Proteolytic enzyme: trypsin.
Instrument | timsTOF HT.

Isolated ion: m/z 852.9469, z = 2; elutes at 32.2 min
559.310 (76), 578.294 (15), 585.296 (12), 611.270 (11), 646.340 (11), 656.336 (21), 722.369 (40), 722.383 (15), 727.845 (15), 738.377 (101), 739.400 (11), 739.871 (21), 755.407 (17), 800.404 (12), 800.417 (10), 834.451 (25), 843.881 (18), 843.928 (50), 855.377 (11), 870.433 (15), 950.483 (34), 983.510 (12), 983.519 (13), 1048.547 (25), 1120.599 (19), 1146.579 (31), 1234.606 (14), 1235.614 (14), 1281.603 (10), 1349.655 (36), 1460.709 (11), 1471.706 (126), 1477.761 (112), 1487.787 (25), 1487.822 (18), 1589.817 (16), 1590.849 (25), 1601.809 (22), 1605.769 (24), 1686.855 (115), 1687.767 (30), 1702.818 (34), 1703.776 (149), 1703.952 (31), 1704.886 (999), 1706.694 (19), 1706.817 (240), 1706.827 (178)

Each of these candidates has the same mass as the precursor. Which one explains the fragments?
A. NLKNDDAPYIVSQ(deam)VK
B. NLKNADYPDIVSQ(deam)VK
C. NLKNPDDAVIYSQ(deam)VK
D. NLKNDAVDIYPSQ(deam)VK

D
b and y ions with a match: 6 for A, 5 for B, 4 for C and 14 for D.

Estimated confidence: 0.90
Fragment matches: precursor+ 1704.886, y13+ 1477.761, b7-NH3+ 738.377, y5+ 559.310, precursor-H2O++ 843.928, y6+ 722.369, y12+ 1349.655, y8+ 950.483, b10+ 1146.579, y14+ 1590.849, b6+ 656.336, y10+ 1120.599, b7+ 755.407, b8+ 870.433, y11+ 1235.614, b9+ 983.519, b5+ 585.296, y13-NH3+ 1460.709